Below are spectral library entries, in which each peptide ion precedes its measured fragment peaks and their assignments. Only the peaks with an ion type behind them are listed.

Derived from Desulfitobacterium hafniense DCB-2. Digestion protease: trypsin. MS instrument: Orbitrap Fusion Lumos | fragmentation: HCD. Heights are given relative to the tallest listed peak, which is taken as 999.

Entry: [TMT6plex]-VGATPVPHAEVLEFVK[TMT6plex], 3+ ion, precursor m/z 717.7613
110.072; 79 imm H
207.125; 243 internal PH-28
209.104; 52 internal HA
230.171; 208 cleaved tag
235.120; 450 internal PH
301.245; 50 a1
306.158; 81 internal PHA
329.240; 67 b1
376.278; 309 y1
386.262; 58 b2
429.305; 49 a3
435.201; 147 internal PHAE
457.300; 162 b3
475.347; 189 y2
494.795; 194 b8(2+)
530.314; 105 b9(2+)
530.353; 62 a4
534.270; 57 internal PHAEV
540.337; 194 b4-18
558.348; 599 b4
594.835; 218 b10(2+)
622.416; 261 y3
637.391; 56 b5-18
644.370; 51 b11(2+)
726.475; 306 a6
751.459; 256 y4
754.470; 999 b6
864.544; 287 y5
963.612; 125 y6
1092.655; 123 y7
1163.692; 143 y8
Assignment confidence: 0.99

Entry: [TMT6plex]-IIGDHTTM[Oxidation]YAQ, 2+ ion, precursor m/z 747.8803
110.072; 193 imm H
147.077; 104 y1
218.115; 63 y2
230.171; 135 cleaved tag
249.092; 75 internal TM[Oxidation]
315.261; 92 a1
343.256; 154 b1
383.229; 317 b5(2+)
424.747; 304 b6-18(2+)
433.753; 243 b6(2+)
456.341; 92 b2
475.271; 434 b7-18(2+)
484.277; 114 b7(2+)
513.363; 58 b3
548.790; 231 b8-18(2+)
557.795; 123 b8(2+)
628.390; 999 b4
737.455; 126 a5
765.450; 272 b5
866.498; 83 b6
Assignment confidence: 0.99

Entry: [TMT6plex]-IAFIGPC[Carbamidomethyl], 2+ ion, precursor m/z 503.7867
120.081; 417 imm F
133.044; 93 imm C(cam)
155.082; 205 internal GP
179.049; 495 y1
230.171; 599 cleaved tag
276.103; 670 y2
315.261; 201 a1
333.124; 122 y3
343.256; 327 b1
386.298; 79 a2
414.294; 708 b2
533.368; 239 a3
561.363; 999 b3
646.451; 89 a4
674.448; 120 b4
731.467; 154 b5
Assignment confidence: 0.99

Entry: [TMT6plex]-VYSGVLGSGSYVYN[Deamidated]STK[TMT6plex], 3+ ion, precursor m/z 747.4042
136.076; 814 imm Y
145.061; 63 internal SG
230.171; 268 cleaved tag
279.099; 42 internal YN[Deamidated]
301.245; 65 a1
329.240; 117 b1
376.277; 240 y1
477.326; 227 y2
492.305; 92 b2
564.358; 568 y3
579.337; 100 b3
636.358; 459 b4
661.374; 42 y4-18
679.386; 649 y4
707.432; 212 a5
735.427; 999 b5
824.438; 53 y5-18
842.450; 592 y5
848.512; 466 b6
905.533; 175 b7
941.519; 129 y6
992.565; 102 b8
1049.588; 100 b9
1108.624; 79 a10
1118.609; 392 b10-18
1136.620; 225 b10
1271.689; 59 a11
1281.674; 55 b11-18
1299.684; 86 b11
Assignment confidence: 0.99